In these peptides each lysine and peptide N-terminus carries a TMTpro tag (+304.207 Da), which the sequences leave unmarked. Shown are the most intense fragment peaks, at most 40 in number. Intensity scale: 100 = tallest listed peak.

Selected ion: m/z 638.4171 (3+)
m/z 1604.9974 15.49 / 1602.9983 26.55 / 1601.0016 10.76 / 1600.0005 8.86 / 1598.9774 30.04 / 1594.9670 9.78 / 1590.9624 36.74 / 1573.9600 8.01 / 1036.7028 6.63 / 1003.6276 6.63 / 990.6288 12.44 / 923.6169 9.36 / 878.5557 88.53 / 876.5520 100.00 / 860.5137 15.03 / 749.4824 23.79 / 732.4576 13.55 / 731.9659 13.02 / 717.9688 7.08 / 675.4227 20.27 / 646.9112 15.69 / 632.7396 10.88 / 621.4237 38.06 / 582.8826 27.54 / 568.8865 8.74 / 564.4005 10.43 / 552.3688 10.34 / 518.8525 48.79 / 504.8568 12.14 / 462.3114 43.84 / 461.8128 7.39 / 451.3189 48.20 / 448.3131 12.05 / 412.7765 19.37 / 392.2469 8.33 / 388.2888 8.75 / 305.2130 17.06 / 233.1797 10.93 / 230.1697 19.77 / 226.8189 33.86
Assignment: SKVIQQGLK (almost certain)
Modified residues: only the fixed ones
Mass error: +0.2 ppm
Bonds covered: 8 of 8
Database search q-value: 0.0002
Organism: Bdellovibrio bacteriovorus
Observed mass: 1912.229 Da
Order taken from the database: none
Annotation:
  305.2130 cleaved tag
  392.2469 b1+
  412.7765 b2++
  451.3189 y1+
  462.3114 b3++
  518.8525 b4++
  564.4005 y2+
  582.8826 b5++
  621.4237 y3+
  632.7396 precursor-NH3+++
  646.9112 b6++
  675.4227 b7++
  731.9659 b8++
  732.4576 y4-NH3+
  749.4824 y4+
  860.5137 y5-NH3+
  923.6169 b3+
  990.6288 y6+
  1036.7028 b4+

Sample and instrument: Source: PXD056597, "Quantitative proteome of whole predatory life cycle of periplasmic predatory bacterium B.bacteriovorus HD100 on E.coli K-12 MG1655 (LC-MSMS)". Taxonomy: Bdellovibrio bacteriovorus HD100. Protease for the digest: trypsin. Recorded on Orbitrap Fusion Lumos.